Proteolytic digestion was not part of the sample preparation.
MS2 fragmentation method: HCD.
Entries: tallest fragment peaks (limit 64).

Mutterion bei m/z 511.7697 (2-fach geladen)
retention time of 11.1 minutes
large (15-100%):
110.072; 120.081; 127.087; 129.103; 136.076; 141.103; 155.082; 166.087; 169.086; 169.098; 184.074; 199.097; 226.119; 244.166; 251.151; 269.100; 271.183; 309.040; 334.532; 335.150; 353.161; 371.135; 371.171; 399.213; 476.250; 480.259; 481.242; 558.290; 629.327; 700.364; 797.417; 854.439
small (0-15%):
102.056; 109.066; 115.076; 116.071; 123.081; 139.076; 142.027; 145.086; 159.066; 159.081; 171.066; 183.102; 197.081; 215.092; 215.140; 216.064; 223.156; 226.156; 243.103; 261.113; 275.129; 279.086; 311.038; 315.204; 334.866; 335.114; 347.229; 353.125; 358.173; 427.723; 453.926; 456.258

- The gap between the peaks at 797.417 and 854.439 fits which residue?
  Here the gap is 57.022, a match for glycine (G) with its residue mass of 57.021.

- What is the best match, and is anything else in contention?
  APGPAAGGEAPK, 99%

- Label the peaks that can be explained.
  y(2) +PK 244.166; y(3) +A 315.204; y(6) +GGE 558.290; y(7) +A 629.327; y(8) +A 700.364; y(9) +P 797.417; y(9)(2+) 399.213; y(10) +G 854.439; y(10)(2+) 427.723; y(11)(2+) +P 476.250; b(2) +AP 169.098; b(3) +G 226.119; y(1)-H2O 129.103; y(2)-H2O 226.156; a(2) 141.103; E immonium 102.056